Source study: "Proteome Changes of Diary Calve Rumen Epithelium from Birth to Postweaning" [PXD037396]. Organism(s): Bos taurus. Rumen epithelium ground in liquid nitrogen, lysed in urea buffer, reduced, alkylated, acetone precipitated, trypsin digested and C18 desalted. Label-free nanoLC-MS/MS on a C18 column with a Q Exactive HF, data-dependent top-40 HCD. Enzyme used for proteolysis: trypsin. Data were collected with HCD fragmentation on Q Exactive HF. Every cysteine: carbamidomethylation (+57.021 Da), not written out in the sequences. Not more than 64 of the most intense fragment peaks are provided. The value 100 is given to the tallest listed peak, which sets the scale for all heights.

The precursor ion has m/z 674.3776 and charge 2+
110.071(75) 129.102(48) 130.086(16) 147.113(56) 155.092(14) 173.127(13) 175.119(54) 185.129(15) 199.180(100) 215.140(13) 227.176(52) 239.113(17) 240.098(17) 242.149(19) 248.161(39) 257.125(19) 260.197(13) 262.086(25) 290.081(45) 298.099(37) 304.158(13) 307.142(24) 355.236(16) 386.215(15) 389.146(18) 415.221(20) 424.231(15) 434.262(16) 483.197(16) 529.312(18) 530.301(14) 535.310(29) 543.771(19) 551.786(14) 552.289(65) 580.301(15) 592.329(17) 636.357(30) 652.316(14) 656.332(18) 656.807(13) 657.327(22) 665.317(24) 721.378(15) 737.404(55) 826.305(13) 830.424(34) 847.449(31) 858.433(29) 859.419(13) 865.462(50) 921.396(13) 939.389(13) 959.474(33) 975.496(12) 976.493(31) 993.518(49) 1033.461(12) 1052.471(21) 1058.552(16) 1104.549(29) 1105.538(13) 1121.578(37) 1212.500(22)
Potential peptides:
1. LLQQQTTTTSVK, 0.99
Mass error: +0.1 ppm; Bond coverage: 8 of 11; Neutral mass: 1346.741 Da
Fragment matches:
y1	147.113
y4	434.262
y5	535.310
y6	636.357
y7	737.404
y8	865.462
y9	993.518
y10	1121.578
b2	227.176
b3	355.236
y1-H2O	129.102
y1-NH3	130.086
y8-H2O	847.449
y8-H2O++	424.231
y9-NH3	976.493
y10-NH3	1104.549
y10-H2O++	552.289
a2	199.180
int. LQ	242.149
int. QQ	257.125
Probably co-isolated: HCLLTCEECK [z=2] - b2 298.099, y2 307.142, y6 826.305, y7 939.389, y8 1052.471, y9 1212.500